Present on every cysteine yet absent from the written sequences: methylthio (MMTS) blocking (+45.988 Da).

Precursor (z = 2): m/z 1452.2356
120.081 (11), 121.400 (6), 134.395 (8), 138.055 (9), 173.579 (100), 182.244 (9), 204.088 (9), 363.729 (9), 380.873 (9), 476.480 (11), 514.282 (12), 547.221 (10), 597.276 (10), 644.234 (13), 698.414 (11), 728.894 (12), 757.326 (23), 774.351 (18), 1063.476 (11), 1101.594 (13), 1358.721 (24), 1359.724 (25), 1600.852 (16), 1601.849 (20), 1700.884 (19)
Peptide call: ADTMQNIESTIVELGSIFQQLAHMVK
Chance of being right: 0.90
Also possible: none
PTMs: none
Formula: C126H207N33O41S2
Explained intensity: 47%
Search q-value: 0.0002
Order taken from the database: A1-Q5, N6-I7, E8-V12, E13-L14, G15-I17, F18-Q20, L21-A22, H23-K26
Annotation:
120.081 11 F immonium
121.400 6 n/a
134.395 8 n/a
138.055 9 n/a
173.579 100 n/a
182.244 9 n/a
204.088 9 n/a
363.729 9 n/a
380.873 9 n/a
476.480 11 n/a
514.282 12 y4
547.221 10 b5
597.276 10 n/a
644.234 13 b6-NH3
698.414 11 y6
728.894 12 n/a
757.326 23 b7-NH3
774.351 18 b7
1063.476 11 n/a
1101.594 13 y9
1358.721 24 y12
1359.724 25 y12 13C
1600.852 16 y14
1601.849 20 y14 13C
1700.884 19 n/a

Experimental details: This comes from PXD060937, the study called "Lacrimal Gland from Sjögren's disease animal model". The biological material was derived from Mus musculus. The sample: material: lacrimal gland; strain: NOR/LtJ (NOD-derived); health: Sjögren's disease model (dry eye); time: 38 weeks of age; extract: urea lysate, S-Trap tryptic digest. The protein sample was treated with trypsin for digestion. MS2 spectra: HCD, acquired on Orbitrap Fusion ETD.